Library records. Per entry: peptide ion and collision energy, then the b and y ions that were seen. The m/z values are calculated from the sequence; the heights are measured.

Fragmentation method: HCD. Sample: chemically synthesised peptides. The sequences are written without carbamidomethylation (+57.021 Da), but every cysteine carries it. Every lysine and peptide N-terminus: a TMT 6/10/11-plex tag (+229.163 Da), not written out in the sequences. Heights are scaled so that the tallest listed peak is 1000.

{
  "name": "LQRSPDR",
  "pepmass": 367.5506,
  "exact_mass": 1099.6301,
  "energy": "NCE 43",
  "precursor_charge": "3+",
  "msms": [[175.119, 1000, "y1"], [194.103, 50, "y3^2"], [290.146, 120, "y2"], [314.211, 80, "b3^2"], [343.254, 290, "b1"], [357.727, 20, "b4^2"], [379.699, 20, "y6^2"], [387.199, 170, "y3"], [471.313, 110, "b2"], [474.231, 120, "y4"]]
}

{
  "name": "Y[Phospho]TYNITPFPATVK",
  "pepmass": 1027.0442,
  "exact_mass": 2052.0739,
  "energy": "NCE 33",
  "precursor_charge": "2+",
  "msms": [[376.276, 610, "y1"], [473.200, 270, "b1"], [475.344, 190, "y2"], [574.248, 160, "b2"], [576.392, 220, "y3"], [647.429, 40, "y4"], [737.311, 160, "b3"], [744.482, 760, "y5"], [851.354, 410, "b4"], [891.550, 80, "y6"], [964.438, 490, "b5"], [988.603, 1000, "y7"], [1065.486, 240, "b6"], [1089.651, 430, "y8"], [1162.538, 10, "b7"], [1202.735, 80, "y9"], [1309.607, 180, "b8"], [1316.778, 70, "y10"], [1477.697, 20, "b10"], [1479.841, 40, "y11"], [1580.889, 30, "y12"], [1677.813, 20, "b12"]]
}

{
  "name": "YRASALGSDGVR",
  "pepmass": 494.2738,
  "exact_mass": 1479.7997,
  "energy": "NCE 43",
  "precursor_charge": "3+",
  "msms": [[175.119, 970, "y1"], [274.187, 20, "y2"], [275.171, 190, "b2^2"], [310.690, 30, "b3^2"], [331.209, 1000, "y3"], [354.206, 110, "b4^2"], [389.724, 100, "b5^2"], [393.234, 100, "b1"], [446.236, 80, "y4"], [474.777, 140, "b7^2"], [518.293, 110, "b8^2"], [533.268, 90, "y5"], [544.794, 30, "y11^2"], [575.806, 580, "b9^2"], [590.289, 450, "y6"], [604.317, 240, "b10^2"], [703.373, 120, "y7"], [707.404, 30, "b4"], [774.410, 60, "y8"], [778.441, 30, "b5"], [861.442, 50, "y9"], [891.525, 10, "b6"], [932.480, 60, "y10"], [948.546, 10, "b7"], [1150.605, 30, "b9"], [1207.627, 20, "b10"]]
}

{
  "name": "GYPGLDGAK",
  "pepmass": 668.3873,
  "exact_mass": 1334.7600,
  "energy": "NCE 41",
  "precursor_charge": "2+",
  "msms": [[287.192, 1000, "b1"], [376.276, 360, "y1"], [443.763, 30, "y7^2"], [447.313, 110, "y2"], [450.255, 750, "b2"], [504.334, 950, "y3"], [547.308, 30, "b3"], [604.329, 170, "b4"], [619.361, 260, "y4"], [717.413, 70, "b5"], [732.445, 100, "y5"], [789.467, 160, "y6"], [832.440, 320, "b6"], [886.520, 540, "y7"], [889.462, 60, "b7"], [960.499, 40, "b8"], [1049.583, 40, "y8"]]
}

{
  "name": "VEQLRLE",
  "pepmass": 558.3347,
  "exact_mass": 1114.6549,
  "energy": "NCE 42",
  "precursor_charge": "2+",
  "msms": [[148.060, 170, "y1"], [261.145, 200, "y2"], [329.239, 340, "b1"], [417.246, 100, "y3"], [428.266, 640, "b5^2"], [458.281, 660, "b2"], [484.808, 30, "b6^2"], [530.330, 80, "y4"], [586.340, 1000, "b3"], [658.388, 270, "y5"], [699.424, 270, "b4"], [787.431, 250, "y6"]]
}